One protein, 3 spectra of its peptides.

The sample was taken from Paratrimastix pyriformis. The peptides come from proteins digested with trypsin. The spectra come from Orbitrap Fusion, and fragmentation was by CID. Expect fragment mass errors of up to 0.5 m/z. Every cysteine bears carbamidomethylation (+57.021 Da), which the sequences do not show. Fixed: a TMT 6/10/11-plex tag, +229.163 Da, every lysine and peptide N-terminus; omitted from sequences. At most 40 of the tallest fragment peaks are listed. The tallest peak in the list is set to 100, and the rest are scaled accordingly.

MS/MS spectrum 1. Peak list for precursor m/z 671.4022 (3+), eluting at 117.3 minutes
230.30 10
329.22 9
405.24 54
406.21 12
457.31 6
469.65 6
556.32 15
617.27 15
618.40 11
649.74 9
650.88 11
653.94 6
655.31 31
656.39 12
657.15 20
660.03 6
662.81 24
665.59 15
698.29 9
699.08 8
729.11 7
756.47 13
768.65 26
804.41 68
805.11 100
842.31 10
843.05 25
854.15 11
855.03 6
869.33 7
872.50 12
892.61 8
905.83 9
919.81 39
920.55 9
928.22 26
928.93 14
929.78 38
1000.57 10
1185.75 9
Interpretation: VQVVLVSATLRPDVMR
Est. probability: 0.99
Peak assignments: b1+ = 329.22 | y3+ = 405.24 | y3+ 13C = 406.21 | b2+ = 457.31 | b3+ = 556.32 | y5+ = 617.27 | b4+ = 655.31 | b4+ 13C = 656.39 | parent-H2O+++ = 665.59 | b11++ = 698.29 | y13++ = 729.11 | b13++ = 804.41 | y15++ = 842.31 | b14++ = 854.15 | y7-NH3+ = 869.33 | b15++ = 919.81

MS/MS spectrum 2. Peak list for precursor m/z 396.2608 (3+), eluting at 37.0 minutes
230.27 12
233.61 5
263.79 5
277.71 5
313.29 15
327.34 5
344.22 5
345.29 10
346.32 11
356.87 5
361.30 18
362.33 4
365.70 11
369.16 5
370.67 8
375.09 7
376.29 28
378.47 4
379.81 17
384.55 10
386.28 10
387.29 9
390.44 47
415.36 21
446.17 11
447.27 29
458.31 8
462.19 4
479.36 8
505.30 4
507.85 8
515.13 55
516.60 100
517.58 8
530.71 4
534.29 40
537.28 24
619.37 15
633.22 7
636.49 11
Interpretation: RPAVSAK
Est. probability: 0.99
Peak assignments: b3++ = 277.71 | b4++ = 327.34 | y1+ = 376.29 | b1+ = 386.28 | parent-H2O+++ = 390.44 | y2+ = 447.27 | y3+ = 534.29 | b3-NH3+ = 537.28

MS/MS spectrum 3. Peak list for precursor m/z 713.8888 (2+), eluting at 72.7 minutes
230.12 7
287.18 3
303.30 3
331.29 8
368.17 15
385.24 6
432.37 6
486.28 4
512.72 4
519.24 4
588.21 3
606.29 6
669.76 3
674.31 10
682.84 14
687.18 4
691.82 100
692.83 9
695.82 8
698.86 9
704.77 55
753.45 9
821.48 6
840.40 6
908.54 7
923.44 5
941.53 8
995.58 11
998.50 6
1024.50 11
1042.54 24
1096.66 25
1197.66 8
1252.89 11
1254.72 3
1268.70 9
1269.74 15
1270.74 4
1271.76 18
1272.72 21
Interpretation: TTSSFSTTPLR
Est. probability: 0.99
Peak assignments: a1+ = 303.30 | b1+ = 331.29 | y3+ = 385.24 | b2+ = 432.37 | y4+ = 486.28 | b3+ = 519.24 | b4+ = 606.29 | y6+ = 674.31 | parent-H2O++ = 704.77 | b5+ = 753.45 | y7+ = 821.48 | b6+ = 840.40 | y8+ = 908.54 | b7-H2O+ = 923.44 | b7+ = 941.53 | y9+ = 995.58 | b8-H2O+ = 1024.50 | b8+ = 1042.54 | y10+ = 1096.66 | b10+ = 1252.89

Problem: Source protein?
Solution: ATP-dependent RNA helicase (PAPYR_5797, A0ABQ8UGN2).

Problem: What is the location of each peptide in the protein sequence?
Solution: RPAVSAK (122-128), TTSSFSTTPLR (416-426), VQVVLVSATLRPDVMR (490-505).

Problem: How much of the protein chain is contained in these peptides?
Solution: Coverage by residue: 34 of 928 (4%).